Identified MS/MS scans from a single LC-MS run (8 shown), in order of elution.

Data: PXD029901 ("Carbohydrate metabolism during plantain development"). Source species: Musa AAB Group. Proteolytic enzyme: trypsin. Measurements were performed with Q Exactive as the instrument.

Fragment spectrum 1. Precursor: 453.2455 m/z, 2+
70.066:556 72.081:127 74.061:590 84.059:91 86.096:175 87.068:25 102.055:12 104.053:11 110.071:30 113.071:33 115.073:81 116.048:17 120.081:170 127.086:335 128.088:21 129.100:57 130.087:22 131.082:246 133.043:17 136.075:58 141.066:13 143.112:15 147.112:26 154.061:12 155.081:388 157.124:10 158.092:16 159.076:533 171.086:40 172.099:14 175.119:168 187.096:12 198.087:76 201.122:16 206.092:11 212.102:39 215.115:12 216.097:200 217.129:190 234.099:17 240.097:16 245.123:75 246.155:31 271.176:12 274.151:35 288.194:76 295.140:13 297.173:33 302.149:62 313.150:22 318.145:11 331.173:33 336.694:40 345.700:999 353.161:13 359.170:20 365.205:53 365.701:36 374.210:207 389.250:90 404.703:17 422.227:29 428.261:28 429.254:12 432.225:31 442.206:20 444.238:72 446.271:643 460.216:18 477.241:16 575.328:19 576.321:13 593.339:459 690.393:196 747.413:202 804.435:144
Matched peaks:
175.12,y1 +R
389.25,y3 +TI
446.27,y4 +G
593.34,y5 +F
297.17,y5 2+
690.39,y6 +P
345.70,y6 2+
747.41,y7 +G
374.21,y7 2+
804.44,y8 +G
159.08,b2 +TG
216.10,b3 +G
313.15,b4 +P
460.22,b5 +F
158.09,y1-NH3
271.18,y2-NH3
428.26,y4-H2O
575.33,y5-H2O
336.69,y6-H2O 2+
365.21,y7-H2O 2+
365.70,y7-NH3 2+
141.07,b2-H2O
198.09,b3-H2O
295.14,b4-H2O
442.21,b5-H2O
74.06,a1
131.08,a2
432.23,a5
444.24,p-H2O 2+
127.09,GP-CO internal
155.08,GP internal
212.10,GGP internal
302.15,GPF internal
359.17,GGPF internal
70.07,immonium P
86.10,immonium L/I
120.08,immonium F
128.09,GP-CO internal M+1
Best candidate: TGGPFGTIR
Confidence in the match: 0.99

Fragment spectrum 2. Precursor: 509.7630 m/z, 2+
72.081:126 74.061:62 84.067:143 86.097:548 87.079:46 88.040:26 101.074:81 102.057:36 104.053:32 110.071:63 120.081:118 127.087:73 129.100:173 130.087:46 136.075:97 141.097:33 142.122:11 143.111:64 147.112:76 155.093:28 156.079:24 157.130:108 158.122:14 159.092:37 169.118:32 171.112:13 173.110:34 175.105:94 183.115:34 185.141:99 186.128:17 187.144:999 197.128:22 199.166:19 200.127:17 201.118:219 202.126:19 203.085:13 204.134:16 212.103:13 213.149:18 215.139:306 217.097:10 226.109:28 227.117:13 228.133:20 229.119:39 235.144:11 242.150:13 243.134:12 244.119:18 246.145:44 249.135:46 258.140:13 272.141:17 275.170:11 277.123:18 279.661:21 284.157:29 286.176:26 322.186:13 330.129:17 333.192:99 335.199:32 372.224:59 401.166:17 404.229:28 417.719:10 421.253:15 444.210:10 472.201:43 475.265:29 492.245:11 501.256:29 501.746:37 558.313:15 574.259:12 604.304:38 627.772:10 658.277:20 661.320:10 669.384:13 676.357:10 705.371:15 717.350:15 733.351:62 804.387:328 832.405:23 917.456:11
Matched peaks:
147.11,y1 +K
333.19,y2 +W
404.23,y3 +A
475.27,y4 +A
604.30,y5 +E
733.35,y6 +E
804.39,y7 +A
215.14,b2 +TL
286.18,b3 +A
130.09,y1-NH3
197.13,b2-H2O
74.06,a1
187.14,a2
330.13,AEE internal
401.17,AEEA internal
86.10,immonium L/I
159.09,immonium W
Best candidate: TLAEEAAWK
Confidence in the match: 0.99

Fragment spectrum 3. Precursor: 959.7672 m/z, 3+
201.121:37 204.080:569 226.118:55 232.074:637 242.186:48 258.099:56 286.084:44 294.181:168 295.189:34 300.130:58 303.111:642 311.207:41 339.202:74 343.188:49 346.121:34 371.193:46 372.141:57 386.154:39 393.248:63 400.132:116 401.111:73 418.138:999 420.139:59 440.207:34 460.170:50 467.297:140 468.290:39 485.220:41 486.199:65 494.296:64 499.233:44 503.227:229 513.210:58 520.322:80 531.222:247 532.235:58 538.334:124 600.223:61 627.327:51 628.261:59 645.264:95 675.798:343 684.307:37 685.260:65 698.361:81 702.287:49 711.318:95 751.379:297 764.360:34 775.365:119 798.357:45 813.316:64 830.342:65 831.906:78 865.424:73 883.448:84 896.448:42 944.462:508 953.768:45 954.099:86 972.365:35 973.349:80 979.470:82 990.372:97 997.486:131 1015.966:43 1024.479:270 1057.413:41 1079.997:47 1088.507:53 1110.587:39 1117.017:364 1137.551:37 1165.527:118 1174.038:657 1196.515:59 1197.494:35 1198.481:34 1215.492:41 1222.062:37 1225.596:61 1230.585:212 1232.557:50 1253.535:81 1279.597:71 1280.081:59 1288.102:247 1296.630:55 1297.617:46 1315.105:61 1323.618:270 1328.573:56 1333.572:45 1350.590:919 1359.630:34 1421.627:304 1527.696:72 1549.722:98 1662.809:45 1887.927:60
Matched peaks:
294.18,y2 +FK
393.25,y3 +V
494.30,y4 +T
751.38,y6 +PC[Carbamidomethyl]
865.42,y7 +N
979.47,y8 +N
1196.52,y10 +GC[Carbamidomethyl]
1253.54,y11 +G
1350.59,y12 +P
675.80,y12 2+
1421.63,y13 +A
711.32,y13 2+
1549.72,y14 +K
775.37,y14 2+
1662.81,y15 +L
831.91,y15 2+
1887.93,y18 +PGA
944.46,y18 2+
1024.48,y19 2+ +C[Carbamidomethyl]
1088.51,y20 2+ +Q
1117.02,y21 2+ +G
1174.04,y22 2+ +N
1230.59,y23 2+ +I
1288.10,y24 2+ +D
1323.62,y25 2+ +A
232.07,b2 +C[Carbamidomethyl]A
303.11,b3 +A
418.14,b4 +D
531.22,b5 +I
645.26,b6 +N
702.29,b7 +G
830.34,b8 +Q
990.37,b9 +C[Carbamidomethyl]
1215.49,b12 +PGA
1328.57,b13 +L
1527.70,b15 +KA
764.36,b15 2+
1333.57,y12-NH3
1015.97,y19-NH3 2+
1080.00,y20-NH3 2+
1165.53,y22-NH3 2+
1222.06,y23-NH3 2+
1315.11,y25-NH3 2+
400.13,b4-H2O
513.21,b5-H2O
685.26,b7-NH3
813.32,b8-NH3
972.37,b9-H2O
973.35,b9-NH3
204.08,a2
503.23,a5
953.77,p-H2O 3+
954.10,p-NH3 3+
201.12,TV internal
226.12,PGA internal
242.19,LK internal
300.13,NGQ internal
339.20,PGAL internal
371.19,AADI internal
467.30,PGALK internal
538.33,PGALKA internal
Best candidate: C[Carbamidomethyl]AADINGQC[Carbamidomethyl]PGALKAPGGC[Carbamidomethyl]NNPC[Carbamidomethyl]TVFK
Confidence in the match: 0.99

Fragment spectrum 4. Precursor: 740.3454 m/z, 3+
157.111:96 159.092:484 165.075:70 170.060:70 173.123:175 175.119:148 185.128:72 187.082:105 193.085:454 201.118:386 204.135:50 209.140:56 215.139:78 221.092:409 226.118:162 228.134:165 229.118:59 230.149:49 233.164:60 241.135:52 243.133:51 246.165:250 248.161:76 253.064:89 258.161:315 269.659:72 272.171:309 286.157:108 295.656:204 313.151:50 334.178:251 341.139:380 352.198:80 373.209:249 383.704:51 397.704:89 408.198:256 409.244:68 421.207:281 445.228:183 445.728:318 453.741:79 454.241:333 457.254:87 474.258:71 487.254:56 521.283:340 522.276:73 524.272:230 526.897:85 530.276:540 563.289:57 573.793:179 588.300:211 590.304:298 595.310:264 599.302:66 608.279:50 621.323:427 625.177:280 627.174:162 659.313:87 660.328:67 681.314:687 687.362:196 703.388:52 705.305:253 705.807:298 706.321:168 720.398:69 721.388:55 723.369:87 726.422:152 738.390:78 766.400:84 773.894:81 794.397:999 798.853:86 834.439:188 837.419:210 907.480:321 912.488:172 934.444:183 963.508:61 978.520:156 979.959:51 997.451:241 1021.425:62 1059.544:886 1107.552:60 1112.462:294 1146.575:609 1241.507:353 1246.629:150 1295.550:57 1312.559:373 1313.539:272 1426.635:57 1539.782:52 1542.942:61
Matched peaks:
409.24,y3 +YVK
524.27,y4 +D
595.31,y5 +A
723.37,y6 +Q
837.42,y7 +N
997.45,y8 +C[Carbamidomethyl]
1112.46,y9 +D
1241.51,y10 +E
1312.56,y11 +A
408.20,b4
521.28,b5 +L
681.31,b6 +C[Carbamidomethyl]
794.40,b7 +I
397.70,b7 2+
907.48,b8 +L
454.24,b8 2+
978.52,b9 +A
1107.55,b10 +E
445.73,b8-NH3 2+
766.40,a7
Best candidate: HAAQLC[Carbamidomethyl]ILAEDC[Carbamidomethyl]NQADYVK
Confidence in the match: 0.99

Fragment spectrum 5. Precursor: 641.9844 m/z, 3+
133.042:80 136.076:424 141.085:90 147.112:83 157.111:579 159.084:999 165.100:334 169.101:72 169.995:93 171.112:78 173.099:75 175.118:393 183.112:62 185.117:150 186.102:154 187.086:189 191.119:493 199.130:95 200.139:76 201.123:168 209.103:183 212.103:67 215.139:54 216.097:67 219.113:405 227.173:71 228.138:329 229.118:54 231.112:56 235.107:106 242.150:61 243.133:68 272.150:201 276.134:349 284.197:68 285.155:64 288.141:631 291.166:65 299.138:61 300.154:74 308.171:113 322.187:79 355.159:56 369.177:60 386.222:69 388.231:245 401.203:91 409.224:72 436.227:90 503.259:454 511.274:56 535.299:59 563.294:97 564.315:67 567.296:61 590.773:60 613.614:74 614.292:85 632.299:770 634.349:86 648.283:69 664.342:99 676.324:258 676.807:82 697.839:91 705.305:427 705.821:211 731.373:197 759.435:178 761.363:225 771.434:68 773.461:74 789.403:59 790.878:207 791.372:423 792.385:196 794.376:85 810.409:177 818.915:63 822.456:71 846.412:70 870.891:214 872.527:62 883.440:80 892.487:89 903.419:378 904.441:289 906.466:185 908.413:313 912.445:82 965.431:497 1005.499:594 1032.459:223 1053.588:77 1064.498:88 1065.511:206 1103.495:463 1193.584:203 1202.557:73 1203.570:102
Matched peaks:
175.12,y1 +R
388.23,y3 +VN
503.26,y4 +D
632.30,y5 +E
731.37,y6 +V
846.41,y7 +D
903.42,y8 +G
1032.46,y9 +E
1103.50,y10 +A
1202.56,y11 +V
705.82,y13 2+ +AH
818.92,y15 2+ +LI
883.44,y16 2+ +E
401.20,b4
892.49,b9
511.27,b10 2+ +E
1193.58,b12 +GD
186.10,y3-NH3 2+
614.29,y5-H2O
810.41,y15-NH3 2+
300.15,GEL internal
308.17,AHV internal
322.19,IAH internal
1203.57,y11 M+1
Best candidate: TGELIAHVAEGDVEDVNR
Confidence in the match: 0.99
Looks chimeric with: AFVGDEEVFNR, 2+, precursor 641.81. Ions: b2 219.11, y4 535.30, y5 664.34, y7 908.41, y8 965.43, y9 1064.50

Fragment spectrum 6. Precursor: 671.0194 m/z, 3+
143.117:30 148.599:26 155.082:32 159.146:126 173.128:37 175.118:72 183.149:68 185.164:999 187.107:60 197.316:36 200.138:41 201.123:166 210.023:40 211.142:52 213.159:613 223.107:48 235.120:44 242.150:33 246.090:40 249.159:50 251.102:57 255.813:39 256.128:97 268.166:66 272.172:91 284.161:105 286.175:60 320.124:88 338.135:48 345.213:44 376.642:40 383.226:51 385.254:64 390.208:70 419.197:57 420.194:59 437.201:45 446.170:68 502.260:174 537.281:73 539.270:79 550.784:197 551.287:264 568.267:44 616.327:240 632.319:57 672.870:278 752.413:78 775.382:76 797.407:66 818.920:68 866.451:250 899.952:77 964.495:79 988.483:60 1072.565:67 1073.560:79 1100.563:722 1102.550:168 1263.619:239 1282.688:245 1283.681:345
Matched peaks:
175.12,y1 +R
272.17,y2 +P
385.25,y3 +I
752.41,y6 +YGF
866.45,y7 +N
502.26,y8 2+ +H
1100.56,y9 +P
550.78,y9 2+
1263.62,y10 +Y
632.32,y10 2+
899.95,y15 2+
213.16,b2 +VL
185.16,a2
183.15,IP-CO internal
187.11,SV internal
211.14,IP internal
223.11,YS-CO internal
235.12,PH internal
251.10,YS internal
268.17,SVV-H2O internal
286.18,SVV internal
320.12,YSS-H2O internal
338.14,YSS internal
437.20,YSSV internal
551.29,y9 2+ M+1
Best candidate: VLYSSVVYPHNYGFIPR
Confidence in the match: 0.99

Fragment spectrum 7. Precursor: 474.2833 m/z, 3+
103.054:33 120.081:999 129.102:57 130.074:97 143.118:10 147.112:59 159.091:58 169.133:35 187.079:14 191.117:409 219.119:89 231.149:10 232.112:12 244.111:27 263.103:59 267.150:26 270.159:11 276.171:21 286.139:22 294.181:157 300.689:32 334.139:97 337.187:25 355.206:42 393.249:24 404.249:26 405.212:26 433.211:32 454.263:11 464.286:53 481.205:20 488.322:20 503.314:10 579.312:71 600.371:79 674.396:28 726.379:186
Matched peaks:
147.11,y1 +K
404.25,y4 +SAV
503.31,y5 +V
600.37,y6 +P
300.69,y6 2+
488.32,b4
674.40,b5 +W
129.10,y1-H2O
454.26,PVSAV internal
120.08,immonium F
159.09,immonium W
Best candidate: KLFVWFPVSAVK
Confidence in the match: 0.99
Looks chimeric with: AFFDAVFK, 2+, precursor 472.75. Ions: y2 294.18, y3 393.25, y4 464.29, b4 481.21, y5 579.31, y6 726.38

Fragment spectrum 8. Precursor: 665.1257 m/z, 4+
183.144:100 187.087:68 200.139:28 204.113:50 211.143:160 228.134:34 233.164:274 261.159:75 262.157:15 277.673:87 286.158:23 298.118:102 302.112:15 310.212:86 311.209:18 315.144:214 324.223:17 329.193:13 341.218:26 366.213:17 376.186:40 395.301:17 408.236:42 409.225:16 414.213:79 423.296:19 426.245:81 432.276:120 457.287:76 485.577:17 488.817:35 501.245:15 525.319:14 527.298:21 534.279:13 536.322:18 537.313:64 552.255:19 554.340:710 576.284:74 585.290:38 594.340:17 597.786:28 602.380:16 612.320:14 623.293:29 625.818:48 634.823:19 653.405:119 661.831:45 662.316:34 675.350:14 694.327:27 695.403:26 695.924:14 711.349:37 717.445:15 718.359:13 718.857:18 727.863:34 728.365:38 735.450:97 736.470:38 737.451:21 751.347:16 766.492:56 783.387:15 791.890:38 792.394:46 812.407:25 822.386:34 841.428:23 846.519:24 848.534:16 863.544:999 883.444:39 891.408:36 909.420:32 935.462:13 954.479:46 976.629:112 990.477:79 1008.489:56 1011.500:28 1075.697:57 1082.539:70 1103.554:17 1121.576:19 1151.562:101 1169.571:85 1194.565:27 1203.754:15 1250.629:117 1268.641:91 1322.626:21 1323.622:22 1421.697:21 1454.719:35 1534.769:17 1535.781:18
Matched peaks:
457.29,y4
554.34,y5 +P
277.67,y5 2+
653.41,y6 +V
766.49,y7 +L
863.54,y8 +P
432.28,y8 2+
976.63,y9 +L
488.82,y9 2+
1075.70,y10 +V
1203.75,y11 +Q
602.38,y11 2+
261.16,b2 +FL
376.19,b3 +D
675.35,b5 +WL
812.41,b6 +H
883.44,b7 +A
954.48,b8 +A
1011.50,b9 +G
1082.54,b10 +A
1169.57,b11 +S
585.29,b11 2+
1268.64,b12 +V
634.82,b12 2+
1454.72,b13 +W
727.86,b13 2+
791.89,b14 2+ +Q
841.43,b15 2+ +V
537.31,y5-NH3
846.52,y8-NH3
1151.56,b11-H2O
576.28,b11-H2O 2+
1250.63,b12-H2O
625.82,b12-H2O 2+
718.86,b13-H2O 2+
233.16,a2
200.14,QV-CO internal
211.14,LP internal
228.13,QV internal
302.11,DW internal
310.21,VLP internal
315.14,WQ internal
341.22,QVL internal
408.24,PPGR internal
414.21,VWQ internal
423.30,VLPL internal
501.25,SVWQ internal
527.30,WQVL internal
552.26,DWLH internal
728.37,b13 2+ M+1
792.39,b14 2+ M+1
Best candidate: FLDWLHAAGASVWQVLPLVPPGRK
Confidence in the match: 0.99